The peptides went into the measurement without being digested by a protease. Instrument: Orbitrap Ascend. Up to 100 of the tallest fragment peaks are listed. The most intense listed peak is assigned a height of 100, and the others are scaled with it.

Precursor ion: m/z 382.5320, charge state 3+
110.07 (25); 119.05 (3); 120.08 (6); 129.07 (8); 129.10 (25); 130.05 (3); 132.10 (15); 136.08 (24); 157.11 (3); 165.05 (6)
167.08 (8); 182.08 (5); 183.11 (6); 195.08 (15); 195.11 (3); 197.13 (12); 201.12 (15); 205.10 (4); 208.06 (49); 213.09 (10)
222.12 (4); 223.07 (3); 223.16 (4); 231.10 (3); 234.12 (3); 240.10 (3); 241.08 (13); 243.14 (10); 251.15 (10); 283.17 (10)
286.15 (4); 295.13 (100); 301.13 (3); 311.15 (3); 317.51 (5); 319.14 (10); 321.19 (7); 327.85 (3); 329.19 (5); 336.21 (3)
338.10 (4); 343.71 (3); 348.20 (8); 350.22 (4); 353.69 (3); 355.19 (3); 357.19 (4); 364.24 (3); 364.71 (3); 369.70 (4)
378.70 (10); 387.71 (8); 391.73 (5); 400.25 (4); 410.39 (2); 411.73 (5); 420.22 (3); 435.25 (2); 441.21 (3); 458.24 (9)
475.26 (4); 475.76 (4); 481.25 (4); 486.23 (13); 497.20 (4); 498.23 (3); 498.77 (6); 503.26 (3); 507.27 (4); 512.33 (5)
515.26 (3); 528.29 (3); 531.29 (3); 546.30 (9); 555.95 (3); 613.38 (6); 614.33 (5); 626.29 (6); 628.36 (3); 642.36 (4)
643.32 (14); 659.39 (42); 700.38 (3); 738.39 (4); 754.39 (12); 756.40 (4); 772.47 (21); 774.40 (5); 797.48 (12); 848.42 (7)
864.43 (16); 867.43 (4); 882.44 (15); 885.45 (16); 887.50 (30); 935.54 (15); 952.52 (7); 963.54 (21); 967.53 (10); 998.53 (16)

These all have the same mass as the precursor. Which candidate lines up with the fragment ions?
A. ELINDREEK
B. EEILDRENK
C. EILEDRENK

B

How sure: probable
Peak labels: y1-H2O (129.10); a2 (231.10); b2-H2O (241.08); b6-H2O++ (369.70); b6++ (378.70); y6++ (387.71); y7-H2O++ (435.25); y4-H2O (528.29); y4 (546.30); y5-H2O (643.32); b6-H2O (738.39); b6 (756.40); y6 (774.40); b7-H2O (867.43); b7 (885.45); y7 (887.50); y8-H2O (998.53)
Another precursor seems to contribute: REAEKVLHY [z=3] - y1 (182.08); b2 (286.15); y2 (319.14); b3 (357.19); b4 (486.23); y4 (531.29); b5 (614.33); y5 (659.39); b8 (963.54)